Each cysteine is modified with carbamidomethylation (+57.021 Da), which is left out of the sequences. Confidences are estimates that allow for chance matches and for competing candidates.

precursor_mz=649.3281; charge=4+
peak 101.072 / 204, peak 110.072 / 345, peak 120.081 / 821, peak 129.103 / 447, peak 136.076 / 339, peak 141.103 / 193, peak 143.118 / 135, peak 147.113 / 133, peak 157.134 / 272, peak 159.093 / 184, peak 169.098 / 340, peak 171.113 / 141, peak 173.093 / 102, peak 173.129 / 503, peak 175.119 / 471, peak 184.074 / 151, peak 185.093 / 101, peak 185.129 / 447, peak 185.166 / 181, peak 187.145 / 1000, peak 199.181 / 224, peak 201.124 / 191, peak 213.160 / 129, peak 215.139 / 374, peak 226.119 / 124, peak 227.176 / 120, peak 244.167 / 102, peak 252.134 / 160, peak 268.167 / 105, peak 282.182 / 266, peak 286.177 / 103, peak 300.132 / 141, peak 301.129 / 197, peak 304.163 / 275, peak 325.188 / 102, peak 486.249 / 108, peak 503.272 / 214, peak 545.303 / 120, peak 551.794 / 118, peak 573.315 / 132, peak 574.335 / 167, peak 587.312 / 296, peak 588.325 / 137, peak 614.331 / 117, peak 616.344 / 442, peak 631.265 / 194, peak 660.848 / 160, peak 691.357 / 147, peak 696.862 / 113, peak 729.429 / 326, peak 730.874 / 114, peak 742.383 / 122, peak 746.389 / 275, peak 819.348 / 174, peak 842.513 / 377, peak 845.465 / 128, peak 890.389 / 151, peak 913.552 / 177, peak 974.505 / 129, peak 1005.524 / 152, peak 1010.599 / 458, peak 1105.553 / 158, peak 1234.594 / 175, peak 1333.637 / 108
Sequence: IGHYLHGLNPAFASLLATSPDDER [0.90]
PTMs: none
Chemical formula: C116H176N32O36
Monoisotopic mass: 2593.2925 Da
Mass error: -3.5 ppm
Explained intensity: 30%
Cleavages seen: 10 of 23
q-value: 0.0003
Species: Neurospora crassa
Neutral mass: 2593.283 Da
Matched peaks:
m/z 110.072: H immonium
m/z 120.081: F immonium
m/z 136.076: Y immonium
m/z 143.118: a2
m/z 171.113: b2
m/z 175.119: y1
m/z 268.167: LAT-H2O internal
m/z 286.177: LAT internal
m/z 304.163: y2
m/z 325.188: LNP internal
m/z 503.272: b9++
m/z 551.794: b10++
m/z 587.312: b11++
m/z 631.265: y5
m/z 660.848: b12++
m/z 730.874: b14-H2O++
m/z 819.348: y7
m/z 890.389: y8
m/z 1005.524: b9

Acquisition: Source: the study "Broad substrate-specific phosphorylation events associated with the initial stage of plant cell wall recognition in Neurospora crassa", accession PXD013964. Sample from Neurospora crassa. Experimental condition: strain: FGSC 2489; genotype: wild type; medium: Vogel's salts, pre-grown on 2% sucrose; treatment: cellobiose; dose: 0.5%; time: 2 minute. The digest was prepared with trypsin. The mass spectrometer was Q Exactive.